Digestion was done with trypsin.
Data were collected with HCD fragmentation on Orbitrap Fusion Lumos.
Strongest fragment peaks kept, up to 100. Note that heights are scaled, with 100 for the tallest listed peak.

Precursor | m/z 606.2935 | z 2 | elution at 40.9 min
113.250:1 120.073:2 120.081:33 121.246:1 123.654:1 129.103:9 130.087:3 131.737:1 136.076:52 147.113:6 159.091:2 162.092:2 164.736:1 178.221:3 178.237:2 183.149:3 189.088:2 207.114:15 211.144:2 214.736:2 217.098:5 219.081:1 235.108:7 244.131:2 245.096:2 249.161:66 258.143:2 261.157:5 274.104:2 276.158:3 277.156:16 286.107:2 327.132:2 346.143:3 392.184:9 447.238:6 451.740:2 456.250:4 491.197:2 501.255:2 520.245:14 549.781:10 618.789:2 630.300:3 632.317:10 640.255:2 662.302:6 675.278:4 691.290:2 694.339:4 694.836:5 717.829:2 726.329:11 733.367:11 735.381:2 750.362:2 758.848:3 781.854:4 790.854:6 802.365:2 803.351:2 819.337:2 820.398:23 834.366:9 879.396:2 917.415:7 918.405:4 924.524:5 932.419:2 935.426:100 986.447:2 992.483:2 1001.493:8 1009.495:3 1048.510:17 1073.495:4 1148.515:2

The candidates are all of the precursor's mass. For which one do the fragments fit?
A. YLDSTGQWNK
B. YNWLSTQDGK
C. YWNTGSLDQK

Chosen: A (YLDSTGQWNK). In terms of matched b and y ions, the counts are 10 for A, 2 for B and 2 for C.

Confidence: 0.90
Labelled peaks: y1 +K (147.113); y2 +N (261.157); y3 +W (447.238); y5 +GQ (632.317); y6 +T (733.367); y7 +S (820.398); y8 +D (935.426); y9 +L (1048.510); b2 +YL (277.156); b3 +D (392.184); y1-H2O (129.103); y1-NH3 (130.087); y2-NH3 (244.131); y8-H2O (917.415); y8-NH3 (918.405); a2 (249.161); internal-ST (189.088); imm(Y) (136.076); imm(W) (159.091)